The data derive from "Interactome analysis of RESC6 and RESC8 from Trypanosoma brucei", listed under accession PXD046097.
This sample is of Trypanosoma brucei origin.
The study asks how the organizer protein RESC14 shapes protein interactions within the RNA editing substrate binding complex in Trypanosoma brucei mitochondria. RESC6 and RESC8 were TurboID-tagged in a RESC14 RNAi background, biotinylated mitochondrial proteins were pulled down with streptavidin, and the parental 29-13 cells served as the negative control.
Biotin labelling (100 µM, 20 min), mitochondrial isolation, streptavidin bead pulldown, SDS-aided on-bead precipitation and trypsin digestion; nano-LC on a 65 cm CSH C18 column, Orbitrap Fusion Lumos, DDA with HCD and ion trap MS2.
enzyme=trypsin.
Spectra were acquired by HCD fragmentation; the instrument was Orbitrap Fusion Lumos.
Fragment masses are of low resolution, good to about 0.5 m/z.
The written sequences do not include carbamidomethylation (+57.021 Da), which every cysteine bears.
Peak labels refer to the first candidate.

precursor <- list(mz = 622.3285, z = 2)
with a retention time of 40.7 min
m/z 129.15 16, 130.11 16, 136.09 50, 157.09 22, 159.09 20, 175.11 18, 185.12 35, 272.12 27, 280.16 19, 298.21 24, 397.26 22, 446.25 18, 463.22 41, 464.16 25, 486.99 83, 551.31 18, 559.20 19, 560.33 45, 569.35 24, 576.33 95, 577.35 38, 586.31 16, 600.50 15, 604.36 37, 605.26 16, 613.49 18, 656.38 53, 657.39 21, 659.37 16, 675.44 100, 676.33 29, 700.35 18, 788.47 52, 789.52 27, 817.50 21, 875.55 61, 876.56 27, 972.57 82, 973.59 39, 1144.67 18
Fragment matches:
175.11	y(1)
463.22	y(3)
576.33	y(4)
675.44	y(5)
788.47	y(6)
875.55	y(7)
972.57	y(8)
486.99	y(8)^2+
1144.67	y(10)
157.09	b(2)
272.12	b(3)
569.35	b(6)
446.25	y(3)-NH3
551.31	b(6)-H2O
129.15	a(2)
613.49	parent-H2O^2+
577.35	y(4) M+1
676.33	y(5) M+1
789.52	y(6) M+1
876.56	y(7) M+1
973.59	y(8) M+1
Possible identities:
1. VGDPSLVICQR: firm, 99%
Modifications: only the fixed ones; Elemental formula: C52H90N16O17S; Monoisotopic mass: 1242.6391 Da; Mass error: +2.7 ppm; Bond coverage: 9 of 10; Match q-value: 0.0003; Source protein: GTP binding protein, putative (28H13.470, Q586V0); Location: 160-170; Order taken from the database: C9-Q10